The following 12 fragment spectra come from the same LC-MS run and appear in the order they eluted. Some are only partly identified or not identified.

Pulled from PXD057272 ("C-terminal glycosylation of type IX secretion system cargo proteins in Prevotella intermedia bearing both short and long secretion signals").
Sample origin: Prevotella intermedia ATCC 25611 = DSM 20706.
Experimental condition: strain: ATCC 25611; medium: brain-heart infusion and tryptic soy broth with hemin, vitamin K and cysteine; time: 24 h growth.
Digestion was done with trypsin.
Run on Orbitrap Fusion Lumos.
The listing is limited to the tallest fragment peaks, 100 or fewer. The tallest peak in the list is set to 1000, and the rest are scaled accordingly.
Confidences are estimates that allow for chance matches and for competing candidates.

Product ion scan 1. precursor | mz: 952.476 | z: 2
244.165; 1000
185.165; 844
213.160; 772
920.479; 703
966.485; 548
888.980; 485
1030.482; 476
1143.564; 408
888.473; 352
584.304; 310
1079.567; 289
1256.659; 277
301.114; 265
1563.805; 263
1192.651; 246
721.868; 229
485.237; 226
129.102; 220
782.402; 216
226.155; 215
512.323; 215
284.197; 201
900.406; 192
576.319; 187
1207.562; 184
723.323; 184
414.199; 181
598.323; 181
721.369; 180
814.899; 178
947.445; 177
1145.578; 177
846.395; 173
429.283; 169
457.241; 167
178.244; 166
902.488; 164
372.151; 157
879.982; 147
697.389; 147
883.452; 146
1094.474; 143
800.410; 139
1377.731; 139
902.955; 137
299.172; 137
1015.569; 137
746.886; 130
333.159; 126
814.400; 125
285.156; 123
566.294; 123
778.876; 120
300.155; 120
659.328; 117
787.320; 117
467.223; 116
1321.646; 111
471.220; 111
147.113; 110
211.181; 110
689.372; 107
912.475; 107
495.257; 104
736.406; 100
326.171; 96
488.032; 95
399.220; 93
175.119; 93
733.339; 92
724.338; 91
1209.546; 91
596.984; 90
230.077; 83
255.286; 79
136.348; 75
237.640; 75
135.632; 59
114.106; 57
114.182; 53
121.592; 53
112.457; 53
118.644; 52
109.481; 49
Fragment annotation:
mz,ion
244.165,y2
185.165,a2
213.160,b2
920.479,p-CH4SO++
1030.482,y9-CH4SO
1143.564,y10-CH4SO
584.304,b7
301.114,ADGG internal
129.102,y1-H2O
782.402,y7-H2O
226.155,y2-H2O
512.323,y5-CH4SO
284.197,b3
576.319,y5
1207.562,y10
814.899,y16-CH4SO++ isotope
846.395,y16++
429.283,y4
697.389,b8
1094.474,y9
800.410,y7
299.172,GGAL internal
333.159,M(ox)GK internal
814.400,y16-CH4SO++
566.294,b7-H2O
300.155,LAD internal
147.113,y1
495.257,b6-H2O
736.406,y7-CH4SO
399.220,b4
230.077,DGG internal
Assignment: VLADGGALIMM(diox)SHM(ox)GKPK
Reliability: fairly confident, 85%
Also possible: anything else [doubtful, 15%]

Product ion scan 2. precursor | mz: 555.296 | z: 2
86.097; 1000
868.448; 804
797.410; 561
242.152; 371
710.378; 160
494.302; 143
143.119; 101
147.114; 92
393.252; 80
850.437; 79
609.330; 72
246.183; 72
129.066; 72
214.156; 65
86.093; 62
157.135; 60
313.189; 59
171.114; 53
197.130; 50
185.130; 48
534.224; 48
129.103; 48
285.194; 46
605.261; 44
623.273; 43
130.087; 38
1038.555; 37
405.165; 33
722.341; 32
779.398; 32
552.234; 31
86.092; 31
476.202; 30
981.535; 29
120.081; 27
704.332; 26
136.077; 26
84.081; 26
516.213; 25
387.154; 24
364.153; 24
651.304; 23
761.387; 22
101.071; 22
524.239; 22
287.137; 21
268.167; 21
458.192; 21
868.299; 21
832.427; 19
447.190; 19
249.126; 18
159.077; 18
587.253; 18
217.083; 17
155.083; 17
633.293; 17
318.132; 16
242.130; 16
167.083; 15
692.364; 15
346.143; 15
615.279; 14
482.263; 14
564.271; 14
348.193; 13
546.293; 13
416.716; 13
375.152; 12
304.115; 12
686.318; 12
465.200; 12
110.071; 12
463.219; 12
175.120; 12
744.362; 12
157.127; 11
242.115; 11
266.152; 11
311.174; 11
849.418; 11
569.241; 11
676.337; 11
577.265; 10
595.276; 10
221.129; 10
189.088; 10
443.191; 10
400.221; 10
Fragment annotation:
mz,ion
86.097,immonium L/I
868.448,y8
797.410,y7
242.152,b3
710.378,y6
494.302,y4
143.119,GI-CO internal
147.114,y1
393.252,y3
850.437,y8-H2O
609.330,y5
246.183,y2
129.066,b2
214.156,a3
157.135,IA-CO internal
313.189,b4
171.114,GI internal
185.130,IA internal
129.103,y1-H2O
285.194,a4
130.087,y1-NH3
1038.555,y10
405.165,STDT internal
779.398,y7-H2O
981.535,y9
120.081,immonium F
84.081,immonium K-NH3
364.153,DTF internal
101.071,a2
249.126,TF internal
159.077,AS internal
217.083,TD internal
318.132,TDT internal
692.364,y6-H2O
346.143,DTF-H2O internal
482.263,y9-H2O++
348.193,TFV internal
546.293,p-H2O++
375.152,ASTD internal
304.115,STD internal
465.200,TDTF internal
463.219,DTFV internal
221.129,TF-CO internal
189.088,ST internal
400.221,b5
Assignment: AGIASTDTFVK
Reliability: leaning, 75%
Also possible: anything else [doubtful, 25%]

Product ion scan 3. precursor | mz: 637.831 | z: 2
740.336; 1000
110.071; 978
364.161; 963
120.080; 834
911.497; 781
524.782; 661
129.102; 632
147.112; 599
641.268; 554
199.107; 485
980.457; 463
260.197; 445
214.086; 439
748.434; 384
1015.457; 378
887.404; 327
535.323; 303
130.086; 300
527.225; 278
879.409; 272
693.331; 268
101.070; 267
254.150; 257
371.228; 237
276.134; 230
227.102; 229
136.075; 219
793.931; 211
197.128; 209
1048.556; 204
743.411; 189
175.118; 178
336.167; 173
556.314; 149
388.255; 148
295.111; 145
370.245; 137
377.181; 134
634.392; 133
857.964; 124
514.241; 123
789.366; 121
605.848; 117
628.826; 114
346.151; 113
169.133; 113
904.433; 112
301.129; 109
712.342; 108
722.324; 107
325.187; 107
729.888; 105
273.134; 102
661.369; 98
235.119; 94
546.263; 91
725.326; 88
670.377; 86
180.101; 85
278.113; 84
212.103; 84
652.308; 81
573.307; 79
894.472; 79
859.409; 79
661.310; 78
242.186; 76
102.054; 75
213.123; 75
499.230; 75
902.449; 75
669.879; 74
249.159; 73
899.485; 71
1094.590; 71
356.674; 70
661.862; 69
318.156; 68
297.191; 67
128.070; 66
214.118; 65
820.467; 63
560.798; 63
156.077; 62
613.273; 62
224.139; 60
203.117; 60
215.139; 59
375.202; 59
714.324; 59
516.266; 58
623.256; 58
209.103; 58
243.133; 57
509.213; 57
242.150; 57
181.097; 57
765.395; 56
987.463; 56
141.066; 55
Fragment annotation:
mz,ion
740.336,b6
110.071,immonium H
364.161,b3
120.080,immonium F
911.497,y7
524.782,y8++
129.102,y1-H2O
147.112,y1
641.268,b5
199.107,a2
260.197,y2
748.434,y6
1015.457,b8
887.404,b7
535.323,y4
130.086,y1-NH3
527.225,b4
101.070,immonium Q
371.228,y3-NH3
276.134,FQ internal
227.102,b2
136.075,immonium Y
1048.556,y8
336.167,a3
388.255,y3
370.245,y3-H2O
377.181,YNV internal
634.392,y5
514.241,HYNV internal
628.826,p-H2O++
346.151,b3-H2O
301.129,HY internal
712.342,a6
722.324,b6-H2O
273.134,HY-CO internal
278.113,YN internal
894.472,y7-NH3
859.409,a7
242.186,y2-H2O
102.054,immonium E
499.230,b8-H2O++
128.070,a1
214.118,NV internal
613.273,a5
375.202,VFQ internal
516.266,y8-NH3++
623.256,b5-H2O
209.103,AH internal
509.213,b4-H2O
242.150,QL internal
987.463,a8
Assignment: (+26)-EAHYNVFQLK
Reliability: fairly confident, 85%
Also possible: anything else [doubtful, 15%]

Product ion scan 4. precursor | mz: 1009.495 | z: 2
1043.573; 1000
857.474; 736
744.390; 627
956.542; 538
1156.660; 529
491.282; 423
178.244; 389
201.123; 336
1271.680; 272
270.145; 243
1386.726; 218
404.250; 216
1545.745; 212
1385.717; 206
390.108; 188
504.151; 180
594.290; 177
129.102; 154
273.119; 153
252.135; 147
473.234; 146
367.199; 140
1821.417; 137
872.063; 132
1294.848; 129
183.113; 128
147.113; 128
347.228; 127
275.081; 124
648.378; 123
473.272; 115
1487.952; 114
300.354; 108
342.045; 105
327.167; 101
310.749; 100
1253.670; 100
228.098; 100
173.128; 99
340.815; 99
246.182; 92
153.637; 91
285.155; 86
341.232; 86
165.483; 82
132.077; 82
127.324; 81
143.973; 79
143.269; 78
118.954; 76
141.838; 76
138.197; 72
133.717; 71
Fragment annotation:
mz,ion
1043.573,y11
857.474,y9
744.390,y8
956.542,y10
1156.660,y12
491.282,y5
201.123,b2
1271.680,y13
270.145,b3-H2O
1386.726,y14 isotope
404.250,y4
1545.745,y15
1385.717,y14
390.108,C(cam)ND internal
504.151,NC(cam)ND internal
129.102,y1-H2O
273.119,SAN internal
473.234,b5
367.199,VID(-h2o)G internal
183.113,b2-H2O
147.113,y1
347.228,y3
275.081,NC(cam) internal
473.272,y5-H2O
1253.670,y13-H2O
173.128,a2
246.182,y2
Assignment: VTSANC(cam)NDLSVID(-h2o)GVSGTVK
Reliability: fairly confident, 85%
Also possible: anything else [doubtful, 15%]

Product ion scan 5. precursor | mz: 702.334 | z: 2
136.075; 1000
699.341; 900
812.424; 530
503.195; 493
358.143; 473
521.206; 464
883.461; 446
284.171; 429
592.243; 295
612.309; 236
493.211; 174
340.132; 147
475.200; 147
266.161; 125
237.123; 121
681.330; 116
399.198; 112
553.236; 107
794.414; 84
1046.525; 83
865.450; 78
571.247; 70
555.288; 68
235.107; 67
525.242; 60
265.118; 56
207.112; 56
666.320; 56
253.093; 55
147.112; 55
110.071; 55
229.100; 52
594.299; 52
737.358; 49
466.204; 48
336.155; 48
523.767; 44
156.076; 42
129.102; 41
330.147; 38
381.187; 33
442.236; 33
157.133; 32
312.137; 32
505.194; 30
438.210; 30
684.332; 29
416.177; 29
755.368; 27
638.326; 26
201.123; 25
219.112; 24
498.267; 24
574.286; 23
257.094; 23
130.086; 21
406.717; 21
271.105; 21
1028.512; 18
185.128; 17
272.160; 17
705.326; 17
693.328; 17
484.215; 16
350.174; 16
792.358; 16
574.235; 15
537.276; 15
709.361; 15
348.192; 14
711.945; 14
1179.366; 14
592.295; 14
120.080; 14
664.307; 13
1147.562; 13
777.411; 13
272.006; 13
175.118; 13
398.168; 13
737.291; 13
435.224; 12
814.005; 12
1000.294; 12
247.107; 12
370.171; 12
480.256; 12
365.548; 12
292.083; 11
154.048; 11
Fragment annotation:
mz,ion
136.075,immonium Y
699.341,y7
812.424,y8
503.195,b4-H2O
358.143,b3
521.206,b4
883.461,y9
284.171,y2
592.243,b5
612.309,y6
493.211,a4
340.132,b3-H2O
266.161,y2-H2O
237.123,TY-CO internal
681.330,y7-H2O
399.198,y3
794.414,y8-H2O
1046.525,y10
865.450,y9-H2O
555.288,y5
235.107,YA internal
265.118,TY internal
207.112,YA-CO internal
253.093,DH internal
147.112,y1
110.071,immonium H
229.100,a2
594.299,y6-H2O
336.155,TYA internal
523.767,y10++
129.102,y1-H2O
330.147,a3
381.187,y3-H2O
442.236,y9++
157.133,AI-CO internal
201.123,IS internal
498.267,y4
574.286,y11++
257.094,b2
130.086,y1-NH3
406.717,y8++
1028.512,y10-H2O
185.128,AI internal
272.160,AIS internal
705.326,b6
693.328,p-H2O++
350.174,y7++
792.358,b7
574.235,b5-H2O
537.276,y5-H2O
348.192,YAI internal
1147.562,y11
435.224,YAIS internal
247.107,TY-H2O internal
480.256,y4-H2O
Assignment: C(pyrocam)LTYAISGGVDHK
Reliability: leaning, 75%
Also possible: anything else [doubtful, 25%]

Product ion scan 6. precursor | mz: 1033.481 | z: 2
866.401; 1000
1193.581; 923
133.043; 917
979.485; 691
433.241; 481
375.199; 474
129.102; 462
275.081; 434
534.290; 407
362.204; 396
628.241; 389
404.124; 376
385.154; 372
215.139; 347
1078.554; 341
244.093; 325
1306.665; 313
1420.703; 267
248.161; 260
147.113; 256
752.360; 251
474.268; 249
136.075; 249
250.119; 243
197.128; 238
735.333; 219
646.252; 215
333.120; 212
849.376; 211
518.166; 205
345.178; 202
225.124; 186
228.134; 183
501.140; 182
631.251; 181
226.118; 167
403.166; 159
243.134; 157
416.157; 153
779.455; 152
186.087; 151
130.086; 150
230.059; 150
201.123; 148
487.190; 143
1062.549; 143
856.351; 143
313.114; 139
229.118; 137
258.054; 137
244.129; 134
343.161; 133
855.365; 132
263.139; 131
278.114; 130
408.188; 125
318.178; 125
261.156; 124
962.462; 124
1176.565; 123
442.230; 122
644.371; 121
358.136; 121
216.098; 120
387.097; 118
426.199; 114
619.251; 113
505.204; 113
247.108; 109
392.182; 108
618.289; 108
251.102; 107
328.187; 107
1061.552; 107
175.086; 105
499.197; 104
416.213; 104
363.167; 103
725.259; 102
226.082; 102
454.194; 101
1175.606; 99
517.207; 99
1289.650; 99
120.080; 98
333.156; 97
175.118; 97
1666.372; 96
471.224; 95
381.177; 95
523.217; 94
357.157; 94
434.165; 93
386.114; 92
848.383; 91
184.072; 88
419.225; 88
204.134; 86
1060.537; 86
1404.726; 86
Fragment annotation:
mz,ion
866.401,y7
1193.581,y10
133.043,immonium C(cam)
979.485,y8
433.241,y4
129.102,y1-H2O
275.081,C(cam)N internal
534.290,y5
362.204,y3
628.241,b5-H2O
404.124,C(cam)NE internal
385.154,b3-H2O
215.139,a2
1078.554,y9
244.093,NE internal
1306.665,y11
1420.703,y12
248.161,y2
147.113,y1
752.360,y6
735.333,y6-NH3
646.252,b5
333.120,NW(diox) internal
849.376,y7-NH3
518.166,C(cam)NEN internal
345.178,y3-NH3
225.124,b2-H2O
228.134,NI internal
403.166,b3
243.134,b2
416.157,NW(diox)T-H2O internal
186.087,AN internal
130.086,y1-NH3
201.123,ID-CO internal
856.351,b7-NH3
229.118,ID internal
343.161,NID internal
855.365,b7-H2O
962.462,y8-NH3
1176.565,y10-NH3
442.230,NIDV internal
358.136,NEN internal
216.098,NT internal
505.204,NW(diox)TA internal
328.187,IDV internal
499.197,b4-H2O
416.213,y4-NH3
226.082,NE-H2O internal
517.207,b4
471.224,NENI internal
434.165,NW(diox)T internal
386.114,C(cam)NE-H2O internal
848.383,y7-H2O
1060.537,y9-H2O
Assignment: ELC(cam)NENIDVINW(diox)TANTK
Reliability: fairly confident, 90%

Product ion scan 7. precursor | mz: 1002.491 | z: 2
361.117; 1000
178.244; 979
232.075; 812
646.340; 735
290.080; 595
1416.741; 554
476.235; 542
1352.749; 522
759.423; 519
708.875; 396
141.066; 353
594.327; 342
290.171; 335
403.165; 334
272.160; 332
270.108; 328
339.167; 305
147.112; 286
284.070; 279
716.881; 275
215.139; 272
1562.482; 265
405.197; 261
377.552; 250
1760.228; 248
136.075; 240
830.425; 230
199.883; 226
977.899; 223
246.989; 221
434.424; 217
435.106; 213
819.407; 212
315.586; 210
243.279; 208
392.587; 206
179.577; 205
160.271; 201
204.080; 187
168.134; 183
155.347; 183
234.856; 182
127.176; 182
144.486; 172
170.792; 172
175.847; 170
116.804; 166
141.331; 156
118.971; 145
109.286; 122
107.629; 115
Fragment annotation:
mz,ion
361.117,b3
232.075,b2
646.340,y6
1416.741,y14
476.235,y4
1352.749,y14-CH4SO
759.423,y7
708.875,y14++
290.171,y2
403.165,C(cam)EL internal
272.160,y2-H2O
147.112,y1
405.197,y3
204.080,a2
Assignment: AC(cam)ELNPGTM(ox)AAIIGLADE(me)K
Reliability: leaning, 75%
Also possible: AC(cam)ELNP(ox)GTMAAIIGLADE(me)K [doubtful, 10%]

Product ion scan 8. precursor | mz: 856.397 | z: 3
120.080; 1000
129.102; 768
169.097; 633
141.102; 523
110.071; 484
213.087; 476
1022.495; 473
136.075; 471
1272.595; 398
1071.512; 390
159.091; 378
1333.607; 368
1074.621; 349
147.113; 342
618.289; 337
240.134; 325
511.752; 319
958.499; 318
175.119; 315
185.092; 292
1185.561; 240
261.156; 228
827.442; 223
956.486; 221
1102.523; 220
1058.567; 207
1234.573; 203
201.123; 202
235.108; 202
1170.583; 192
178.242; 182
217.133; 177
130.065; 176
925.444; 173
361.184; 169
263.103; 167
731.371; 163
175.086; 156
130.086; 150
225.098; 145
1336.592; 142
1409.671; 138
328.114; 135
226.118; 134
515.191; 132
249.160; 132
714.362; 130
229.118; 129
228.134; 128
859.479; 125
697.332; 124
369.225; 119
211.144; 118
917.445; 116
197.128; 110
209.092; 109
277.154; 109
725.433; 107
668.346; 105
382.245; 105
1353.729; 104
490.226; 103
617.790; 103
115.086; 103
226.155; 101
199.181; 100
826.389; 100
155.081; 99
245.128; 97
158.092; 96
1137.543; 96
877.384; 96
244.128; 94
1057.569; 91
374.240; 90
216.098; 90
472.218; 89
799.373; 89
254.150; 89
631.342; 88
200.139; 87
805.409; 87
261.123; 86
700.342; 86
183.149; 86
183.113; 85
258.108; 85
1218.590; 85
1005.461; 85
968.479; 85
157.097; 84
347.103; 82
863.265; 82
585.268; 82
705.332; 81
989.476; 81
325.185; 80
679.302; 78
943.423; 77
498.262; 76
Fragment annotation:
mz,ion
120.080,immonium F
129.102,y1-H2O
1022.495,y8
1071.512,b9
159.091,immonium W
1333.607,b11
147.113,y1
511.752,y8++
958.499,y8-CH4SO
261.156,y2
827.442,b7
956.486,b8
1234.573,y10
1170.583,y10-CH4SO
925.444,y7
130.086,y1-NH3
328.114,DPD internal
714.362,b6
697.332,b6-NH3
382.245,b4
617.790,y10++
226.155,b2
244.128,y2-NH3
374.240,y3
472.218,PGVW(diox) internal
254.150,PGV internal
631.342,y5
183.113,b4-NH3++
Assignment: KPGVW(diox)NLEDFDPDPFM(ox)EQLNK
Reliability: fairly confident, 85%
Also possible: anything else [doubtful, 15%]

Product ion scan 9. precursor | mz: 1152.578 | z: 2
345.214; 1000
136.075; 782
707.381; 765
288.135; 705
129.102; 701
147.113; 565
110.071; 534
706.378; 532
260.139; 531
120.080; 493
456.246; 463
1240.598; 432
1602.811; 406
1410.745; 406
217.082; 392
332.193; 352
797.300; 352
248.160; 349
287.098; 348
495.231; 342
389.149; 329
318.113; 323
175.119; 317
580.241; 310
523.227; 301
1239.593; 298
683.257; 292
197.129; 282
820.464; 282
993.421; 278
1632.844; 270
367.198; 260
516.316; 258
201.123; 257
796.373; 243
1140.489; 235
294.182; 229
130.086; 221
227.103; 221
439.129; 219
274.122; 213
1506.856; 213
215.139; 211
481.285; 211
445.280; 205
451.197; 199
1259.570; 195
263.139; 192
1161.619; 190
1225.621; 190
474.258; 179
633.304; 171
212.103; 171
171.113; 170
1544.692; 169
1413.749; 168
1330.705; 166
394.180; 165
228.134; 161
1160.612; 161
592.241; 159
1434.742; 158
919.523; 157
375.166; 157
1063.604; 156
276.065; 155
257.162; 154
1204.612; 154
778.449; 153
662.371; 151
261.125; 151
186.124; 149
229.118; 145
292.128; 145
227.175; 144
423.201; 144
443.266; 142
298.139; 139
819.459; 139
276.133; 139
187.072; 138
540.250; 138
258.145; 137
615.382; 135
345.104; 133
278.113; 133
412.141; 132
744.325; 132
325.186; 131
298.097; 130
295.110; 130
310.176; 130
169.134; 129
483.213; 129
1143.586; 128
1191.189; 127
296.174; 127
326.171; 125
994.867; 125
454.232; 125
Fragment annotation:
mz,ion
345.214,y3
136.075,immonium Y
129.102,y1-H2O
147.113,y1
110.071,immonium H
120.080,immonium F
456.246,y4-H2O
797.300,b7
248.160,y2
287.098,b3
495.231,a5
523.227,b5
683.257,b6
993.421,b9
1140.489,b10
130.086,y1-NH3
474.258,y4
1063.604,y9
443.266,PVFV internal
412.141,HC(cam)N internal
Assignment: GNDVHC(cam)NPVFVSYLLIEPTK picked at isotope +2
Reliability: confident, 99%

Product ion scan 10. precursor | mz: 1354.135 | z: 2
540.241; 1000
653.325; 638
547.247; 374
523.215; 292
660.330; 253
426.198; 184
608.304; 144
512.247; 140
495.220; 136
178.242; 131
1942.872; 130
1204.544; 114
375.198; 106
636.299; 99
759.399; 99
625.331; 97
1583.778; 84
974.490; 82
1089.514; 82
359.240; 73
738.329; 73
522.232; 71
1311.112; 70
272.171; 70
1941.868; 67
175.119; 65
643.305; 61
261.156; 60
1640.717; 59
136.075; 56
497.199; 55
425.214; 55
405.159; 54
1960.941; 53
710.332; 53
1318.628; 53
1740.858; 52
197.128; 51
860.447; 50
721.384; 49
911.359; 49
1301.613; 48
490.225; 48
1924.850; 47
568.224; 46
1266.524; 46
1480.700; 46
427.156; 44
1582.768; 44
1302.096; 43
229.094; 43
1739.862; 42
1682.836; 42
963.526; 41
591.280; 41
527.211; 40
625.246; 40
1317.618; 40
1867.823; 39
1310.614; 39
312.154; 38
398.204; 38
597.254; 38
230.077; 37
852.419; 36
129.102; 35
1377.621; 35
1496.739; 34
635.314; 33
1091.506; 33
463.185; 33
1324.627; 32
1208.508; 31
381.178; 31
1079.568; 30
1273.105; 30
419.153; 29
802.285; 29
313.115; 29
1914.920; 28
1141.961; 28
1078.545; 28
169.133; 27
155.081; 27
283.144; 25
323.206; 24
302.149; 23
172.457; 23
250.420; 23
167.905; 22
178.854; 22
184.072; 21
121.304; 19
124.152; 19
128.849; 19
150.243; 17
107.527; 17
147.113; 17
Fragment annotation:
mz,ion
540.241,b5
653.325,b6
547.247,y5
523.215,b5-NH3
660.330,y6
426.198,b4
512.247,a5
1942.872,y17 isotope
1204.544,y11
375.198,y3
636.299,b6-NH3
759.399,y7
625.331,a6
974.490,y9
1089.514,y10
522.232,b5-H2O
1941.868,y17
643.305,y6-NH3
261.156,y2
1640.717,y14
136.075,immonium Y
405.159,PFC(cam) internal
1318.628,y12 isotope
197.128,b2
860.447,y8
490.225,y4
1924.850,y17-NH3
568.224,PFC(cam)Y internal
1480.700,y13
229.094,NN internal
1317.618,y12
1867.823,y16-NH3
312.154,b3
398.204,a4
230.077,DN internal
129.102,y1-H2O
635.314,b6-H2O
169.133,a2
155.081,GP internal
302.149,GPF internal
147.113,y1
Assignment: (+26)-IGDNNIIGPFC(cam)YIDDNTVIGDNNK
Reliability: fairly confident, 85%
Also possible: anything else [doubtful, 15%]

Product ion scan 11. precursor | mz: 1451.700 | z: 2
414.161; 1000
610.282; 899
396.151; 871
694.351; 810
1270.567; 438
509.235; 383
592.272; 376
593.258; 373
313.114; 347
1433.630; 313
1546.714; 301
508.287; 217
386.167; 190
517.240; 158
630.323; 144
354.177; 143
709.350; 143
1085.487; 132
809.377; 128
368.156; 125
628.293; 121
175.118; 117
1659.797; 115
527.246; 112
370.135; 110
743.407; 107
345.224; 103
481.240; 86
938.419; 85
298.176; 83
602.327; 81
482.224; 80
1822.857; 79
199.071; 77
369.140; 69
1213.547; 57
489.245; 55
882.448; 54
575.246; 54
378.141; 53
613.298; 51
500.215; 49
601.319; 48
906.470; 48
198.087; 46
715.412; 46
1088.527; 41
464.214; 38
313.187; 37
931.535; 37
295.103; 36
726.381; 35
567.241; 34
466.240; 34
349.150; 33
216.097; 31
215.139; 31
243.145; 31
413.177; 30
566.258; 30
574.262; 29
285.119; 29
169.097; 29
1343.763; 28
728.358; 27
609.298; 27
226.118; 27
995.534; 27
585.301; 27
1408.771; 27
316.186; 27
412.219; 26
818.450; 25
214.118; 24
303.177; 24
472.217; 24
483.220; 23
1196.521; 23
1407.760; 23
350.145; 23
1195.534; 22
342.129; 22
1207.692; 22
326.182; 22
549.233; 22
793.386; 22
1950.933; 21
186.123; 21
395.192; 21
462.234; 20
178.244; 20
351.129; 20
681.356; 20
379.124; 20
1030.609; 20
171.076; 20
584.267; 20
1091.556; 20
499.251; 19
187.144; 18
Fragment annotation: none
Assignment: unknown

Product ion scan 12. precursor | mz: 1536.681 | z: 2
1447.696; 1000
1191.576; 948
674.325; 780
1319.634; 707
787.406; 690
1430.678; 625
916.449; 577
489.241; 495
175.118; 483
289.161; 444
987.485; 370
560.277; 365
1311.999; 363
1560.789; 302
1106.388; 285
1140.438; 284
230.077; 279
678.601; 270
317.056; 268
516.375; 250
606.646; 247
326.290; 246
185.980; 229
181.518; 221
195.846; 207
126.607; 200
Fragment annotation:
mz,ion
1447.696,y13
1191.576,y11
674.325,y6
1319.634,y12
787.406,y7
1430.678,y13-NH3
916.449,y8
489.241,y4
175.118,y1
289.161,y2
987.485,y9
560.277,y5
1560.789,y14
230.077,b2
Assignment: DNEVNDM(ox)MATMNQIQQGFAEINAAENR picked at isotope +2
Reliability: doubtful, 30%
Also possible: DNEVNDMM(ox)ATMNQIQQGFAEINAAENR picked at isotope +2 [doubtful, 30%]; DNEVNDMMATM(ox)NQIQQGFAEINAAENR picked at isotope +2 [doubtful, 25%]; anything else [doubtful, 15%]